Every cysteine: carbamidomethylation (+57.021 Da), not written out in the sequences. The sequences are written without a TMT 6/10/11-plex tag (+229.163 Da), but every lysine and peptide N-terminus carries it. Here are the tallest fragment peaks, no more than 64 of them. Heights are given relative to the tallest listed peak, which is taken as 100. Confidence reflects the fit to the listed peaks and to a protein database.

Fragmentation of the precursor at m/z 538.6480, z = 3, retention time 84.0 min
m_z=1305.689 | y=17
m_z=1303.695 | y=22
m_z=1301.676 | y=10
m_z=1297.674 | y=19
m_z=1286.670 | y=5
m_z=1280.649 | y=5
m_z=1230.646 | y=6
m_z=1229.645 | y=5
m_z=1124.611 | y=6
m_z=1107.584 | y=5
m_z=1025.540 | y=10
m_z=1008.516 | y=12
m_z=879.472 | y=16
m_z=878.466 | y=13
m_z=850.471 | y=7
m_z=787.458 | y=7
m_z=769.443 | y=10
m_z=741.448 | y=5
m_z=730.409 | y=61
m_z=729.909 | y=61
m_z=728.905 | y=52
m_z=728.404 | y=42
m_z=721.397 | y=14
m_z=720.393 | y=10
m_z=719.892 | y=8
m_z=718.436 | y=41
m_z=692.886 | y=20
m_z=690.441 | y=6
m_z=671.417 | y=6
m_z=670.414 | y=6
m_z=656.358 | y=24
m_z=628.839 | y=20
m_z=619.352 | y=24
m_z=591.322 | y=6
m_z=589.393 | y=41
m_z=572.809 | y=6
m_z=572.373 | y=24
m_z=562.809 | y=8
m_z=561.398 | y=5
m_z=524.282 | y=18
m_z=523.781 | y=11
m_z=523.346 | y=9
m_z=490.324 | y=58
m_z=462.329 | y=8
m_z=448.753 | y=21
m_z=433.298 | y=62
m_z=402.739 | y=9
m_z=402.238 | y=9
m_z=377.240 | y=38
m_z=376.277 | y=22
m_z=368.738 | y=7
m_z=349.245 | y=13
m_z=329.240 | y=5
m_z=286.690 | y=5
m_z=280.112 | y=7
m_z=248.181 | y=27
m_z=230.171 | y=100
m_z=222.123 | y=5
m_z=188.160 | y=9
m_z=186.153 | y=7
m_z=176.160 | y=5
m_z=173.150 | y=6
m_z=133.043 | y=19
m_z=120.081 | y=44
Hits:
1) FLVECFRGK	very strong
Formula: C69[13C]8H122N16[15N]2O17S
Calculated monoisotopic mass: 1612.9165 Da
Mass error: +3.5 ppm
Matched intensity: 52%
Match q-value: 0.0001
From protein: Guanine nucleotide-binding protein subunit alpha-13 (Gna13, P27601)
Residues: 325-333
Order not shown by the fragments: none
Fragment annotation: 230.17 whole tag | 433.30 y(2) | 490.32 b(2) | 120.08 imm. F | 589.39 b(3) | 718.44 b(4) | 377.24 b(1) | 619.35 y(8)^2 | 572.37 y(3)-NH3 | 376.28 y(1) | 448.75 y(5)^2 | 133.04 imm. C(cam) | 879.47 y(5)-NH3 | 349.25 a(1) | 878.47 b(5) | 1008.52 y(6)-NH3 | 1025.54 b(6) | 562.81 y(7)^2 | 462.33 a(2) | 368.74 y(4)^2 | 850.47 a(5) | 690.44 a(4) | 1124.61 y(7) | 591.32 b(7)^2 | 561.40 a(3) | 286.69 y(3)-NH3^2 | 1107.58 y(7)-NH3

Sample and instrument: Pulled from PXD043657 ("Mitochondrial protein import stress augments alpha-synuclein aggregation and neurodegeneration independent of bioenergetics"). Sampled organism(s): Mus musculus. Experimental condition: material: spinal cord, Triton X-100 insoluble fraction; extract: 0.5% Triton X-100 insoluble fraction. Enzymatic digestion was performed using trypsin. MS instrument: Orbitrap Fusion Lumos.